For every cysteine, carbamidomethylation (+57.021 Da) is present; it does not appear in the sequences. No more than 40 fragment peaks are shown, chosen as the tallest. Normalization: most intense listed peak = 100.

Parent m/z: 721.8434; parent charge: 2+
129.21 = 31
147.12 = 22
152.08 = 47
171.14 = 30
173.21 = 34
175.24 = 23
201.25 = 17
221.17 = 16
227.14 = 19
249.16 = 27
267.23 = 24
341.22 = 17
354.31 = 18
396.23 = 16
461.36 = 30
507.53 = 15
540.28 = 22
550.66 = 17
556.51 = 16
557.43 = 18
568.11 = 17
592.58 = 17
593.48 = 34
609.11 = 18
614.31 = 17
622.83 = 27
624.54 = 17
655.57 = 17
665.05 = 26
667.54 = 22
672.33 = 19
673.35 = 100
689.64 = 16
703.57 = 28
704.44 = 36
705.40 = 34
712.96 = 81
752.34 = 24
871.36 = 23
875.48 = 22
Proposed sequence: [Acetyl]-HSSTISDPDTNVK (80%)
Neutral mass: 1441.672 Da
Matched peaks: 129.21 y1-H2O, 147.12 y1, 152.08 a1, 249.16 b2-H2O, 267.23 b2, 354.31 b3, 461.36 y4, 540.28 a5, 568.11 b5, 673.35 y6, 712.96 precursor-H2O++, 752.34 b7-H2O, 875.48 y8

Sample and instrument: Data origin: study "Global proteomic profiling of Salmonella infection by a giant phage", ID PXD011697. Taxon: Salmonella phage SPN3US. Experimental condition: material: cells; medium: M9CA medium with glucose. enzyme=trypsin. The instrument was Orbitrap Fusion Lumos. The fragment scans are low resolution (about ±0.5 m/z).